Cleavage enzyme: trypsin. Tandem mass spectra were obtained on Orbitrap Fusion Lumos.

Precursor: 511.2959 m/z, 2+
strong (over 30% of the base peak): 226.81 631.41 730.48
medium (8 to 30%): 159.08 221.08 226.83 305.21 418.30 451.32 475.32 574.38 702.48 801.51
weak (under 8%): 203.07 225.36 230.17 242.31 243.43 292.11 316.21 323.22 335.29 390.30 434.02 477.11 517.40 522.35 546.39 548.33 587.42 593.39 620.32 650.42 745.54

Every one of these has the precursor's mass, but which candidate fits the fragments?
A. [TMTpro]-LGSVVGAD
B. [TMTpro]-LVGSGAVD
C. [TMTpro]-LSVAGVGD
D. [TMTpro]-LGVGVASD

D; [TMTpro]-LGVGVASD.

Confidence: very high, 99%
Peak labels:
159.08,int AS
203.07,y2-H2O
221.08,y2
292.11,y3
305.21,cleaved tag
390.30,a1
418.30,b1
475.32,b2
546.39,a3
574.38,b3
631.41,b4
702.48,a5
730.48,b5
801.51,b6